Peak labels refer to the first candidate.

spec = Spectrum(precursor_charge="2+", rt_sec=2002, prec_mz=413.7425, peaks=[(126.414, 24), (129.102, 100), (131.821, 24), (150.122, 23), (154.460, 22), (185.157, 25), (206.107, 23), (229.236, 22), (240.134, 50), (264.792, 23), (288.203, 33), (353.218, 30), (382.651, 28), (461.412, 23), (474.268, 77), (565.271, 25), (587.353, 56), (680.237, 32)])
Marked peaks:
  288.203 y_2+
  474.268 y_4+
  587.353 y_5+
  240.134 b_2+
  353.218 b_3+
Possible identities:
  [Gln->pyro-Glu]-QKLGELR	good, 90%
Precursor error: -0.5 ppm
Intensity explained: 38%
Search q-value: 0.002
Protein: Huntingtin-interacting protein 1 (HIP1, O00291)
Location: 999-1005
Species: Homo sapiens
Observed mass: 825.470 Da
Stretches of unproven order: Q1-K2, G4-E5, L6-R7

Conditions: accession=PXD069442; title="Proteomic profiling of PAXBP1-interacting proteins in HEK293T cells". The sample was obtained from Homo sapiens. The protease used was trypsin. The measurements used Orbitrap Fusion as the mass spectrometer and HCD for fragmentation.